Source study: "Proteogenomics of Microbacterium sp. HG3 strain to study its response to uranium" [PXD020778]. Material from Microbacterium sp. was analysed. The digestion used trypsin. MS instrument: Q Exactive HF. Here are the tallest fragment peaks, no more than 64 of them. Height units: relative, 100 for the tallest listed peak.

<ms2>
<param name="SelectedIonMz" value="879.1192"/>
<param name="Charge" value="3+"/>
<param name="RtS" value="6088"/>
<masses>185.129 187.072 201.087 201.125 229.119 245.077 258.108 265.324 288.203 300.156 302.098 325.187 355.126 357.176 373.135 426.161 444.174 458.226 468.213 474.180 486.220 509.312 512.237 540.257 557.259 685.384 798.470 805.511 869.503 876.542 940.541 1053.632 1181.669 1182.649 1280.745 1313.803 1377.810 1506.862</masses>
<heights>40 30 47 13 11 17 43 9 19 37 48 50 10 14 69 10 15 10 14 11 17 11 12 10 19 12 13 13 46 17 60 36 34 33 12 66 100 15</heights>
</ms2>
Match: ALDGEAVDESAAEPVQLAALM[Oxidation]HLLR
Confidence in the match: tentative, 60%
Other contenders: ALDGEAVEESAGEPVQLAALM[Oxidation]HLLR (doubtful, 25%)
Measured neutral mass: 2634.336 Da
Fragment assignments for the first candidate:
| m/z | ion |
|---|---|
| 185.129 | b2 |
| 187.072 | internal GE |
| 201.087 | internal EA |
| 201.125 | internal LD-CO |
| 229.119 | internal LD |
| 245.077 | internal DE |
| 258.108 | internal GEA |
| 288.203 | y2 |
| 300.156 | b3 |
| 302.098 | internal DGE |
| 325.187 | internal PVQ |
| 357.176 | b4 |
| 373.135 | internal DGEA |
| 458.226 | a5 |
| 468.213 | b5-H2O |
| 486.220 | b5 |
| 509.312 | internal PVQLA |
| 557.259 | b6 |
| 685.384 | y5 |
| 798.470 | y6 |
| 805.511 | y7-CH4SO |
| 869.503 | y7 |
| 876.542 | y8-CH4SO |
| 940.541 | y8 |
| 1053.632 | y9 |
| 1181.669 | y10 |
| 1280.745 | y11 |
| 1313.803 | y12-CH4SO |
| 1377.810 | y12 |
| 1506.862 | y13 |